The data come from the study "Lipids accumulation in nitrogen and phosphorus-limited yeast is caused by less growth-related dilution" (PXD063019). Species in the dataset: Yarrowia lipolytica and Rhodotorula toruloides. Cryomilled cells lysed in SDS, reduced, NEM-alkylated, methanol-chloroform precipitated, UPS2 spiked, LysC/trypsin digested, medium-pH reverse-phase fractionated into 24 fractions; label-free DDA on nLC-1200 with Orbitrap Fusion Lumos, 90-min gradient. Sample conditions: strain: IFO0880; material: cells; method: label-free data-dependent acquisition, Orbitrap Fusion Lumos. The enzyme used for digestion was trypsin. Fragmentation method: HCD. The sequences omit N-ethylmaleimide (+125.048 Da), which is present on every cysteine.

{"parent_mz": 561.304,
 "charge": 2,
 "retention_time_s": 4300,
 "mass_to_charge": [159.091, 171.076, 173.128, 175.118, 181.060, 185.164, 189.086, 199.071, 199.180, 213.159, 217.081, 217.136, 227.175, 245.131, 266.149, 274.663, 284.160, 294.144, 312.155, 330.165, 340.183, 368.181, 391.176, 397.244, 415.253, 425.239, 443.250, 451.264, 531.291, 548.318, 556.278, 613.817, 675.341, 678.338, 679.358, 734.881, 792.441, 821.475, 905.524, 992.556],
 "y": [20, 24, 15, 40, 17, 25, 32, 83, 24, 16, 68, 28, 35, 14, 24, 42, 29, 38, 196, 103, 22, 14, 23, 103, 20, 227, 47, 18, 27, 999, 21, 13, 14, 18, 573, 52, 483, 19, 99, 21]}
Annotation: y1 = 175.12, y3 = 451.26, y4 = 548.32, y4^2+ = 274.66, y5 = 679.36, y5^2+ = 340.18, y6 = 792.44, y7 = 905.52, y8 = 992.56, b2 = 217.08, b3 = 330.17, b4 = 443.25, y4-17 = 531.29, y4-17^2+ = 266.15, b2-18 = 199.07, b3-18 = 312.16, b4-18 = 425.24, b5-18 = 556.28, a2 = 189.09, a4 = 415.25, int(IL-28) = 199.18, int(LM-28) = 217.14, int(IL) = 227.18, int(LM) = 245.13
Leading candidate: ESILMPYLR
Confidence in the match: 65%
Other contenders: ESLLMPYLR 35%
Neutral mass: 1120.593 Da